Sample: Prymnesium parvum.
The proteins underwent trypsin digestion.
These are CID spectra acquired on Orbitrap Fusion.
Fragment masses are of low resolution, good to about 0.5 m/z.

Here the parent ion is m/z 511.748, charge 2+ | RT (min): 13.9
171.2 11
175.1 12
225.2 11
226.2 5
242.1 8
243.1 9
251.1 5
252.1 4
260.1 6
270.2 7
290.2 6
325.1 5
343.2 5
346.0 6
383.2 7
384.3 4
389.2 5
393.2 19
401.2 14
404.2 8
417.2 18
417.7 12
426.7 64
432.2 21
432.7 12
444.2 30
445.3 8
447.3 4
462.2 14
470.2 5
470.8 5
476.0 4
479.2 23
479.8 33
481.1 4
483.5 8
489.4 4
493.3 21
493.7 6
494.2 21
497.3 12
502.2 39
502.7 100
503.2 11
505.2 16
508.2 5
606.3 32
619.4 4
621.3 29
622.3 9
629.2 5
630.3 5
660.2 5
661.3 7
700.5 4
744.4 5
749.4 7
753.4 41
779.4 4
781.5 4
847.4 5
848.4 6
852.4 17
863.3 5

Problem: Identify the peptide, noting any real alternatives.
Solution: VAVM(ox)TTNDR
How sure: very strong

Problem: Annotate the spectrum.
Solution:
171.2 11 b2
175.1 12 y1
225.2 11 unassigned
226.2 5 unassigned
242.1 8 a3
243.1 9 unassigned
251.1 5 unassigned
252.1 4 unassigned
260.1 6 unassigned
270.2 7 b3
290.2 6 y2
325.1 5 unassigned
343.2 5 unassigned
346.0 6 unassigned
383.2 7 unassigned
384.3 4 unassigned
389.2 5 unassigned
393.2 19 unassigned
401.2 14 unassigned
404.2 8 y3
417.2 18 b4
417.7 12 unassigned
426.7 64 y7(2+)
432.2 21 unassigned
432.7 12 unassigned
444.2 30 unassigned
445.3 8 unassigned
447.3 4 unassigned
462.2 14 y8(2+)
470.2 5 unassigned
470.8 5 unassigned
476.0 4 unassigned
479.2 23 unassigned
479.8 33 unassigned
481.1 4 unassigned
483.5 8 unassigned
489.4 4 unassigned
493.3 21 unassigned
493.7 6 unassigned
494.2 21 unassigned
497.3 12 unassigned
502.2 39 unassigned
502.7 100 precursor-H2O(2+)
503.2 11 unassigned
505.2 16 y4
508.2 5 unassigned
606.3 32 y5
619.4 4 b6
621.3 29 unassigned
622.3 9 unassigned
629.2 5 unassigned
630.3 5 unassigned
660.2 5 unassigned
661.3 7 unassigned
700.5 4 unassigned
744.4 5 unassigned
749.4 7 unassigned
753.4 41 y6
779.4 4 unassigned
781.5 4 unassigned
847.4 5 unassigned
848.4 6 b8
852.4 17 y7
863.3 5 unassigned